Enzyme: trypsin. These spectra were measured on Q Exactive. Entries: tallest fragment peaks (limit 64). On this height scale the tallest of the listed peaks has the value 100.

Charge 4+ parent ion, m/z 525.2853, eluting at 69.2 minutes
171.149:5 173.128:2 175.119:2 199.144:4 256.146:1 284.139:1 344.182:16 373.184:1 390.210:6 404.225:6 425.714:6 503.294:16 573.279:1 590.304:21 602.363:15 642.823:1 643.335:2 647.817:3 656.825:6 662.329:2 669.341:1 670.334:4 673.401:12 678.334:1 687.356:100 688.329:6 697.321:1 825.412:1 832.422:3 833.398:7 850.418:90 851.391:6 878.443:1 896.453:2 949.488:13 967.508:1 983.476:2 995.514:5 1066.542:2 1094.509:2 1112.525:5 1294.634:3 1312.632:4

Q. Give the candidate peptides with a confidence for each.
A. SLETEHKAVTSEIAVLQSR [confident, 99%]

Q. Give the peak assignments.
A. 173.128 -> a2 | 175.119 -> y1 | 344.182 -> int LET | 373.184 -> y3-NH3 | 390.210 -> y3 | 503.294 -> y4 | 602.363 -> y5 | 647.817 -> b12-H2O++ | 656.825 -> b12++ | 673.401 -> y6 | 697.321 -> b6 | 825.412 -> b7 | 878.443 -> b8-H2O | 896.453 -> b8 | 995.514 -> b9 | 1294.634 -> b12-H2O | 1312.632 -> b12

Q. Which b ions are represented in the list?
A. b6, b7, b8, b9 and b12.

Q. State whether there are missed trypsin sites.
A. 1, C-terminal to K7.

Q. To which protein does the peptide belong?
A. Dolichyl-diphosphooligosaccharide--protein glycosyltransferase subunit 1 (Rpn1, Q91YQ5), residues 519 to 537.

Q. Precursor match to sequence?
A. The error is +2.6 ppm relative to the theoretical m/z of 525.2839.